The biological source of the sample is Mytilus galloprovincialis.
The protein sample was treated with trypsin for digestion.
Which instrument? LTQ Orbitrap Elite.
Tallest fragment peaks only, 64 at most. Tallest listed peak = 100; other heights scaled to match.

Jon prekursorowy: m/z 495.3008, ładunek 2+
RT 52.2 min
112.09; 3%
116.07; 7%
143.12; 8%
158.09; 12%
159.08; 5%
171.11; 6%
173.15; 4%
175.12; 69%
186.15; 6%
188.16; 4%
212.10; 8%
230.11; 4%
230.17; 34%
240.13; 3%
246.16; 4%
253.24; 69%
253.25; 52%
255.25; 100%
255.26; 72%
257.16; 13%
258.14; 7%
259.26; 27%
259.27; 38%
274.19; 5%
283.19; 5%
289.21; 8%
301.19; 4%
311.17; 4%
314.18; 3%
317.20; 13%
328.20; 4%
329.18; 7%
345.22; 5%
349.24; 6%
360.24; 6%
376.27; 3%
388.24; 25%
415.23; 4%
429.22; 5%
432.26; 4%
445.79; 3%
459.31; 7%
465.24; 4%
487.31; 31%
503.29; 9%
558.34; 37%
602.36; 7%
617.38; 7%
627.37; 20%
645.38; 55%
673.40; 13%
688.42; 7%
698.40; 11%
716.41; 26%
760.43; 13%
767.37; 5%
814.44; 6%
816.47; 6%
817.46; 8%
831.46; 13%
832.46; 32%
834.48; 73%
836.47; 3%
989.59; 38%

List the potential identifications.
1. [+229.1629]-SAVASAVR, 99%

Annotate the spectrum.
112.09 [imm R-NH3]; 158.09 [y1-NH3+]; 175.12 [y1+]; 212.10 [internal ASA-H2O]; 230.11 [internal ASA]; 230.17 [cleaved tag]; 240.13 [internal VAS-H2O]; 257.16 [y2-NH3+]; 258.14 [internal VAS]; 274.19 [y2+]; 289.21 [a1+]; 317.20 [b1+]; 328.20 [y3-NH3+]; 329.18 [internal AVAS]; 345.22 [y3+]; 360.24 [a2+]; 388.24 [b2+]; 415.23 [y4-NH3+]; 432.26 [y4+]; 459.31 [a3+]; 487.31 [b3+]; 503.29 [y5+]; 558.34 [b4+]; 602.36 [y6+]; 617.38 [a5+]; 627.37 [b5-H2O+]; 645.38 [b5+]; 673.40 [y7+]; 688.42 [a6+]; 698.40 [b6-H2O+]; 716.41 [b6+]; 989.59 [p+]

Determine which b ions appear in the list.
b1, b2, b3, b4, b5 and b6.

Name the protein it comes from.
Cytosol aminopeptidase (MGAL_10B092340A, A0A8B6DRY9), residues 138 to 145.

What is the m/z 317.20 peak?
That peak, m/z 317.20, is b1+: the first residue (S), charge 1+.

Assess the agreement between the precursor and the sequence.
Theoretical m/z = 495.3007, thus error = +0.2 ppm.